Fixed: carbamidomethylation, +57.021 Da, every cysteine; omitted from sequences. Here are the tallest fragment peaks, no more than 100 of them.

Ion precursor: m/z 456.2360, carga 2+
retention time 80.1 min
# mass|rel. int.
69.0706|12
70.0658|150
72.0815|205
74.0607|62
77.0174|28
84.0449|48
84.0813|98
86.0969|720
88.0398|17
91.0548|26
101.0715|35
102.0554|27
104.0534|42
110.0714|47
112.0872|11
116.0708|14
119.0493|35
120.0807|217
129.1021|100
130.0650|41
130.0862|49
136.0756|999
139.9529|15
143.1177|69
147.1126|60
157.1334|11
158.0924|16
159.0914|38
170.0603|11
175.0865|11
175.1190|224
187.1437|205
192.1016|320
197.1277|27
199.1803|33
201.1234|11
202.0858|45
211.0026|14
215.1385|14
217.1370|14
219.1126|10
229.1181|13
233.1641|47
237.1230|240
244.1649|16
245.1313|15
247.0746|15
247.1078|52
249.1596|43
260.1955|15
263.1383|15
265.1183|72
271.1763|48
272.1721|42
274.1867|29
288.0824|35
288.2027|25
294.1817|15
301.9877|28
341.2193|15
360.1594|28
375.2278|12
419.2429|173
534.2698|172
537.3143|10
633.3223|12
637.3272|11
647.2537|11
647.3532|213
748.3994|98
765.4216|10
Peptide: YTIDMIR
Estimated confidence: 0.99
Close rivals: nothing close
Modified residues: none
Chemical formula: C40H66N10O12S
Intensity explained: 62%
Bond coverage: 6 of 6
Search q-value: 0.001
Peak labels: y1 +R = 175.1190; y2 +I = 288.2027; y3 +M = 419.2429; y4 +D = 534.2698; y5 +I = 647.3532; y6 +T = 748.3994; b2 +YT = 265.1183; y1-NH3 = 158.0924; y2-NH3 = 271.1763; b2-H2O = 247.1078; a2 = 237.1230; TI-CO internal = 187.1437; TI-H2O internal = 197.1277; ID-CO internal = 201.1234; TI internal = 215.1385; MI-CO internal = 217.1370; ID internal = 229.1181; MI internal = 245.1313; DM internal = 247.0746; IDM internal = 360.1594; Imm-T = 74.0607; Imm-L/I = 86.0969; Imm-D = 88.0398; Imm-M = 104.0534; Imm-R-NH3 = 112.0872; Imm-Y = 136.0756

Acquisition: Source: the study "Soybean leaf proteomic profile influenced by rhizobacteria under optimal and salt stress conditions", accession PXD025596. Sampled organism(s): Glycine max. Leaf protein extracted with a plant total protein kit after methanol/acetone washes, tryptic digestion, shotgun LC-MS/MS on Orbitrap, Mascot search against soybean RefSeq. Conditions of this sample: material: leaf; setting: growth chamber, vermiculite; time: 28 days after planting. Cleavage enzyme: trypsin. These spectra were measured on Q Exactive HF.